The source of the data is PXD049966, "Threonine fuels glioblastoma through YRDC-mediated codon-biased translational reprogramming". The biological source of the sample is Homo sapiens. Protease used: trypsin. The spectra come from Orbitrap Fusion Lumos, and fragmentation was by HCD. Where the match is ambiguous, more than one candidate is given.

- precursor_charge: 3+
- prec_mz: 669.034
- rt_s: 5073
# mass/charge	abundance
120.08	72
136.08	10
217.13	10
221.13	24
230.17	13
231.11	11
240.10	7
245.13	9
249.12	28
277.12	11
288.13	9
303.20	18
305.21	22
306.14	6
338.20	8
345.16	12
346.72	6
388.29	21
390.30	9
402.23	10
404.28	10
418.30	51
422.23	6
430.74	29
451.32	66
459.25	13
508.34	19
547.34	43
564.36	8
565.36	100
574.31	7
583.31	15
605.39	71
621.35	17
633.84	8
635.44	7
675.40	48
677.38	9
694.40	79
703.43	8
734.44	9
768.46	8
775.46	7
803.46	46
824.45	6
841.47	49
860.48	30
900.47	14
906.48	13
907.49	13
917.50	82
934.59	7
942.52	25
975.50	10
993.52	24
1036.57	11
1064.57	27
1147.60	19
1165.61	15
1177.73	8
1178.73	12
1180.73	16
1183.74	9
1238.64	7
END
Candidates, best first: {"[+304.2071]-TSQLGDSPFYPGK[+304.2071]": 0.99}
Chemical formula: C79[13C]14H143N17[15N]4O27
Calculated mass: 2004.0813 Da
Explained intensity: 27%
Backbone bonds with an ion: 8 of 12
Organism: Homo sapiens
Precursor neutral mass: 2004.080 Da
Residues the ladder does not order: T1-Q3, G5-D6, P8-F9
Explained peaks: 120.08: imm. F | 136.08: imm. Y | 303.20: y3 2+ | 305.21: tag ion | 451.32: y1 | 508.34: y2 | 605.39: y3 | 621.35: b3 | 734.44: b4 | 768.46: y4 | 906.48: b6 | 907.49: b6 iso1 | 975.50: b7-H2O | 993.52: b7